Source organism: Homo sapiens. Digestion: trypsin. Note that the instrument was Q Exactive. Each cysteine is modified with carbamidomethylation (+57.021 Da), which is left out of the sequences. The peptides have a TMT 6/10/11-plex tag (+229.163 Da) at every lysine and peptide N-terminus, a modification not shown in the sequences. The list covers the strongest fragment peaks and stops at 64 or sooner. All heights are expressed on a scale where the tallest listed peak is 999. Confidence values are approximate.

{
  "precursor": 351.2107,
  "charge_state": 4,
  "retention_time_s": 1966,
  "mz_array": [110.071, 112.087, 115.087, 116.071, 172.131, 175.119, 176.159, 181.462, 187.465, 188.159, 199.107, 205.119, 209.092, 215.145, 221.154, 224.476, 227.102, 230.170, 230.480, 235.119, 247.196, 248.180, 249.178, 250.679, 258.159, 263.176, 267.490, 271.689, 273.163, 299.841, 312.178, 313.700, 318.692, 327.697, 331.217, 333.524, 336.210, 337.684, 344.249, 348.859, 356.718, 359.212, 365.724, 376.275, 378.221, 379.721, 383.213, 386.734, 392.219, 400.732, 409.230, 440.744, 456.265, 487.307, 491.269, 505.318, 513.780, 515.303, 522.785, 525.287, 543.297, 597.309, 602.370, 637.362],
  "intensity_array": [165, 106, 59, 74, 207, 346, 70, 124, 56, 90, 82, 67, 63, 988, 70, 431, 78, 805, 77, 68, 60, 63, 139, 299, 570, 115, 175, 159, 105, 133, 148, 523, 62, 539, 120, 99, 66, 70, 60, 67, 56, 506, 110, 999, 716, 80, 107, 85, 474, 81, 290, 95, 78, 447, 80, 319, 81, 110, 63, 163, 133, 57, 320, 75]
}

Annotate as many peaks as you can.
376.275 [y1+], 505.318 [y2+], 602.370 [y3+], 271.689 [b2++], 181.462 [b2+++], 336.210 [b3++], 224.476 [b3+++], 400.732 [b4++], 267.490 [b4+++], 299.841 [b5+++], 513.780 [b6++], 487.307 [y2-H2O+], 263.176 [b2-NH3++], 327.697 [b3-NH3++], 392.219 [b4-NH3++], 440.744 [b5-NH3++], 112.087 [R-NH3 immonium], 230.170 [tag ion]

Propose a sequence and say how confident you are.
RREEPEK (prob. 0.90)

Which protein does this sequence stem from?
La-related protein 1 (LARP1, Q6PKG0), residues 476 to 482.

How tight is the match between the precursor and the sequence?
m/z (calc) = 351.2108; error = -0.3 ppm.

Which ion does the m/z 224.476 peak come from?
The identity of the m/z 224.476 peak is b3+++: the first 3 residues (RRE), charge 3+.

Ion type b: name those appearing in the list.
b2, b3, b4, b5 and b6.